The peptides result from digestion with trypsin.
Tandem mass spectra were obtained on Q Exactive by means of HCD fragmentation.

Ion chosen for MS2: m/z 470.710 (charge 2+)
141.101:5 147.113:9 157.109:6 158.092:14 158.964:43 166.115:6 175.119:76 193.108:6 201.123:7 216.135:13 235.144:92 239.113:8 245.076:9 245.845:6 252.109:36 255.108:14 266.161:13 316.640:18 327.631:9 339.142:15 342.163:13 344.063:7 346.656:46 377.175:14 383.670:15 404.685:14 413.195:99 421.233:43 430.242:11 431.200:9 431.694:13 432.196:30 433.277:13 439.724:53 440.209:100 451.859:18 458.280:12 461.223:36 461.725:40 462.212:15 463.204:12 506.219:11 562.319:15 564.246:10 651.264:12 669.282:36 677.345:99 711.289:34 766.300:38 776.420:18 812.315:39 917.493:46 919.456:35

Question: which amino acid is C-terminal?
Arginine, symbol R.

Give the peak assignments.
y(1) +R: 175.119
y(3) +SD: 377.175
y(4) +E: 506.219
y(5) +Y: 669.282
y(6) 2+ +R: 413.195
b(4): 564.246
b(5) +S: 651.264
b(6) +D: 766.300
y(1)-H2O: 157.109
y(1)-NH3: 158.092
y(6)-NH3 2+: 404.685
b(2)-NH3: 255.108

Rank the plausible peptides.
1) DRYESDR: very strong, 99%